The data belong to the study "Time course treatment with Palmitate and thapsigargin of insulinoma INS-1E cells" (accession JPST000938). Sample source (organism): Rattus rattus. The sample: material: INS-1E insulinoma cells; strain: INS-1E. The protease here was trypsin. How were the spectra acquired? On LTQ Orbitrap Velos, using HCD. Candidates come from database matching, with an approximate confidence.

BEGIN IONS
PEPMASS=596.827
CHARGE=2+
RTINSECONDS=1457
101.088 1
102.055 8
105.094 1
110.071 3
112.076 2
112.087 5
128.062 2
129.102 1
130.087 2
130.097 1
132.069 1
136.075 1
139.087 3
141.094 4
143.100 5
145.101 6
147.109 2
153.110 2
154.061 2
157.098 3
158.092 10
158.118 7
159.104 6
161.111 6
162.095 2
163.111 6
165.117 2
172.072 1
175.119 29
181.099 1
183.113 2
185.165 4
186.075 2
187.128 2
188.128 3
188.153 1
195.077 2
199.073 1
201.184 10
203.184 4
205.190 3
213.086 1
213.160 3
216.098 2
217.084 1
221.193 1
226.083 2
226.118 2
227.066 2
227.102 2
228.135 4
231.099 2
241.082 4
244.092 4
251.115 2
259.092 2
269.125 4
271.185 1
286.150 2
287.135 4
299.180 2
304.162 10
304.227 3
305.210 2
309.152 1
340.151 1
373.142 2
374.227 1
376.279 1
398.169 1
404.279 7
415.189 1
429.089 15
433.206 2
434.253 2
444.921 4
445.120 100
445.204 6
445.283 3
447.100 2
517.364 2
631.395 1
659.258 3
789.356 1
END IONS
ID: [iTRAQ8plex]-VLNEEER
ID confidence: almost certain, 99%
Chemical formula: C43[13C]7H85N14[15N]O18
Monoisotopic mass: 1191.6402 Da
Intensity explained: 23%
Bond coverage: 6 of 6
Protein match: Catalase (Cat, P04762)
Order taken from the database: none
Peak labels:
m/z 175.119: y1+
m/z 158.092: y1-NH3+
m/z 304.162: y2+
m/z 102.055: Imm-E
m/z 404.279: b1+
m/z 112.087: Imm-R-NH3
m/z 287.135: y2-NH3+
m/z 659.258: y5-NH3+
m/z 305.210: whole tag
m/z 286.150: y2-H2O+
m/z 433.206: y3+
m/z 517.364: b2+
m/z 376.279: a1+
m/z 789.356: y6+
m/z 631.395: b3+
m/z 415.189: y3-H2O+